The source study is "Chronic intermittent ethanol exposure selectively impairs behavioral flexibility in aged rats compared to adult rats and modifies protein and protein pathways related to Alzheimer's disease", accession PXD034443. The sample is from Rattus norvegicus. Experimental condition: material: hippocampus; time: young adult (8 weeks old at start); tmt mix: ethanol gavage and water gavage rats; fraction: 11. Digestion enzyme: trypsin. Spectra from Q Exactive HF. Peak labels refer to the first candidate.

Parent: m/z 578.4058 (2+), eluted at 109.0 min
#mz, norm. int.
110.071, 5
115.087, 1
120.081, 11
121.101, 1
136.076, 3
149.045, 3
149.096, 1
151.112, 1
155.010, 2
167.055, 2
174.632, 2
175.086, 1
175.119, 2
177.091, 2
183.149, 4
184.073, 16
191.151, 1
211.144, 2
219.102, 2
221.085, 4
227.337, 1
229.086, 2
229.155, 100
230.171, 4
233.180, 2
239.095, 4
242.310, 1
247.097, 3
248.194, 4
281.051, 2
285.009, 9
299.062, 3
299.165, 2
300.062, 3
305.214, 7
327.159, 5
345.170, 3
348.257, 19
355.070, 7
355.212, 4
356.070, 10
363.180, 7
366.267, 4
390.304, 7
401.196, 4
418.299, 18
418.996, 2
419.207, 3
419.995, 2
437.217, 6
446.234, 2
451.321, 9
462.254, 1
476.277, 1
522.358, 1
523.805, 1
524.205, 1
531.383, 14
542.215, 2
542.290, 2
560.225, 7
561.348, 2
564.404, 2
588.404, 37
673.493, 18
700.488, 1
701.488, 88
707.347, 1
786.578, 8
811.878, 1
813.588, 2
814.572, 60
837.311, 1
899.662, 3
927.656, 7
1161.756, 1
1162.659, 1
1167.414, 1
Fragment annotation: 211.144 [y2-H2O], 229.155 [y2], 305.214 [whole tag], 390.304 [a1], 418.299 [b1], 531.383 [b2], 588.404 [b3], 673.493 [a4], 701.488 [b4], 786.578 [a5], 814.572 [b5], 899.662 [a6], 927.656 [b6]
First choice: (tmtpro)-LLGLLLPL (25%); alternatively (tmtpro)-LIGLLLPL (25%); alternatively (tmtpro)-ILGLILPL (25%); alternatively (tmtpro)-LLGLILPL (25%)
Observed mass: 1154.797 Da